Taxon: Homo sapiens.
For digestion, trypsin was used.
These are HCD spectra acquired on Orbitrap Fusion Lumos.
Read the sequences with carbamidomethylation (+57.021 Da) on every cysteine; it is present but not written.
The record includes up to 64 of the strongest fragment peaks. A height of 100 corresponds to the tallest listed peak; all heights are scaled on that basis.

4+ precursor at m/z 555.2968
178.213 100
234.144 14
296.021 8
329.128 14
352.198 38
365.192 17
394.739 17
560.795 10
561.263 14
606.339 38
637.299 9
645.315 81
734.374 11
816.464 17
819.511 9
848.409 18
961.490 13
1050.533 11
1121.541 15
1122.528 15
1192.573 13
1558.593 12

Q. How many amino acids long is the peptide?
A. Peptide length = 18 residues.

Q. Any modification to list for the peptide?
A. Yes, list a diglycine remnant of ubiquitin on K14.

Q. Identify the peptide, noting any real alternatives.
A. LQHINPLLPACLNK[GG]EESK
Estimated confidence: 0.99
Other contenders: none

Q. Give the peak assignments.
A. y2 at 234.144 | internal-PAC at 329.128 | b6(2+) at 352.198 | internal-HIN at 365.192 | y8(2+) at 561.263 | b5 at 606.339 | y10(2+) at 645.315 | y5 at 734.374 | b7 at 816.464 | y6 at 848.409 | y7 at 961.490 | y8 at 1121.541 | y9 at 1192.573

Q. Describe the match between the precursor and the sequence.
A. Theoretical m/z 555.2967; mass error +0.2 ppm.

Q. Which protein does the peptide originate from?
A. Mini-chromosome maintenance complex-binding protein (MCMBP, Q9BTE3), residues 315 to 332.

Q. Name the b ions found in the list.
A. b5, b6 and b7.